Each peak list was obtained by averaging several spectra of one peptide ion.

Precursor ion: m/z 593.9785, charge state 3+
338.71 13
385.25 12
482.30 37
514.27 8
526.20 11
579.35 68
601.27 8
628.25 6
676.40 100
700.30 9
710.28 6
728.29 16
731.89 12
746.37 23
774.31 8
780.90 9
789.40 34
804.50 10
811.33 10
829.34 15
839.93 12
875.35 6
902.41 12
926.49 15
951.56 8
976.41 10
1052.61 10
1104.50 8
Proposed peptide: TTDC(+57.02)LHTFKPPPPLR
Estimated probability: 0.99
Competing matches: -
Mods: carbamidomethylation on C4; Formula: C80H126N22O22S; Calculated mass: 1778.9138 Da; Explained intensity: 84%; Stretches of unproven order: C4-H6, P13-R15
Ion assignments:
385.25 → y3
482.30 → y4
579.35 → y5
676.40 → y6
338.71 → y6++
804.50 → y7
951.56 → y8
1052.61 → y9
731.89 → y12++
789.40 → y13++
839.93 → y14++
728.29 → b6
829.34 → b7
976.41 → b8
1104.50 → b9
601.27 → b10++
710.28 → b6-H2O
811.33 → b7-H2O
700.30 → a6
514.27 → int HTFK
526.20 → int DC(+57.02)LH

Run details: The sample was sourced from Zea mays. Fragmentation used: CID.